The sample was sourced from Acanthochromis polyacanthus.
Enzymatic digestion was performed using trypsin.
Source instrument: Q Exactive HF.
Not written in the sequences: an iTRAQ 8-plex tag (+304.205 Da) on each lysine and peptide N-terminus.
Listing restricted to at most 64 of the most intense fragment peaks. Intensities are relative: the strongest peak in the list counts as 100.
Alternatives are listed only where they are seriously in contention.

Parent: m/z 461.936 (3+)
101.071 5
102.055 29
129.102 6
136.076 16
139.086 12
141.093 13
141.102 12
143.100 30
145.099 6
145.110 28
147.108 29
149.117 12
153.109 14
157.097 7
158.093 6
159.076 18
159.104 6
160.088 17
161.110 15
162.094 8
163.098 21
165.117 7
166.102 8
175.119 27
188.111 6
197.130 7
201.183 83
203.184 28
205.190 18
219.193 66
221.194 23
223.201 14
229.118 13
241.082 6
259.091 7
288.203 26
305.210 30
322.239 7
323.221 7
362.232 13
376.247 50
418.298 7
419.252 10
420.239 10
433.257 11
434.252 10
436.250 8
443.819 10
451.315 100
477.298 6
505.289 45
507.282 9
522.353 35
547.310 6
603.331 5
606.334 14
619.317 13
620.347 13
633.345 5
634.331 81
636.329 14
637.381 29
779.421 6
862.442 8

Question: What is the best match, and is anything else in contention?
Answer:
1. AEEIDAK, 99%

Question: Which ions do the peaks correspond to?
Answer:
imm. E 102.055
whole tag 305.210
b1 376.247
y1 451.315
a2 477.298
b2 505.289
y2 522.353
a3 606.334
y3-17 620.347
b3 634.331
y3 637.381
b5 862.442

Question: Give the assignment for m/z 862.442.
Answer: Peak m/z 862.442 -> b5: the first 5 residues (AEEID), charge 1+.

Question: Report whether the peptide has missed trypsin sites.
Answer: None were missed.

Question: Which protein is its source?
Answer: ATPase H+ transporting V1 subunit E1b (A0A3Q1FEH5), residues 27 to 33 (shared; other genes: 1).